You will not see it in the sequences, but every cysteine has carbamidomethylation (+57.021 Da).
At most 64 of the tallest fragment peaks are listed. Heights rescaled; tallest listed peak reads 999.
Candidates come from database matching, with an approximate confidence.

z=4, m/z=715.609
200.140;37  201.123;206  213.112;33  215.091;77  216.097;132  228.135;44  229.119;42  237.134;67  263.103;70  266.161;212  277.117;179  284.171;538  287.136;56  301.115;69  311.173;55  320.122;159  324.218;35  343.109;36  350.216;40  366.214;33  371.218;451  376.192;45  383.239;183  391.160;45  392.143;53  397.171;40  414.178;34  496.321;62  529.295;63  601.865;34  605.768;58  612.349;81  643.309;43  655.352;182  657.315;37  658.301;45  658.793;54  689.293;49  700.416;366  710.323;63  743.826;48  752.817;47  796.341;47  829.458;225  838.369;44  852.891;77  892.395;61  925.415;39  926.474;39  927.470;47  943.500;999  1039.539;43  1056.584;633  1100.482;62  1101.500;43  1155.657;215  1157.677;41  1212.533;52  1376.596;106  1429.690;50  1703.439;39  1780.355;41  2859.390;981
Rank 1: ISQACELHVAGFDFEVLNEGFLVHK
Estimated confidence: 90%
Mods: only the fixed ones; Chemical formula: C130H195N33O38S; Matched intensity: 61%; Cleavages seen: 11 of 24; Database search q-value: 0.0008; Protein match: Beta-1,4-glucuronyltransferase 1 (B4GAT1, O43505); Species: Homo sapiens; Precursor neutral mass: 2858.407 Da
Peak identities:
943.500 → y8
1056.584 → y9
284.171 → y2
700.416 → y6
829.458 → y7
1155.657 → y10
266.161 → y2-18
201.123 → b2
383.239 → y3
277.117 → internal-FE
320.122 → internal-GFD
216.097 → internal-SQ
852.891 → b15^2+
263.103 → internal-FD
301.115 → internal-NEG
237.134 → internal-HV
496.321 → y4
287.136 → internal-SQA
311.173 → b3-18
392.143 → internal-DFE
689.293 → b6
391.160 → internal-AGFD
228.135 → internal-LN
229.119 → internal-EV
350.216 → internal-LHV
926.474 → y8-17
657.315 → b12^2+
200.140 → internal-LN-28
366.214 → y3-17

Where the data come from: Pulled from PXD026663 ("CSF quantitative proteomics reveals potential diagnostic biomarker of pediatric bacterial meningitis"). This sample is of Homo sapiens origin. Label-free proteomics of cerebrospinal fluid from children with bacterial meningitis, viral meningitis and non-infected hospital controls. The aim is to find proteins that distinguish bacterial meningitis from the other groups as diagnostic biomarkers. Proteolytic enzyme: trypsin. Acquisition instrument: Q Exactive. The software merged each recognised isotope cluster into one peak at charge 1.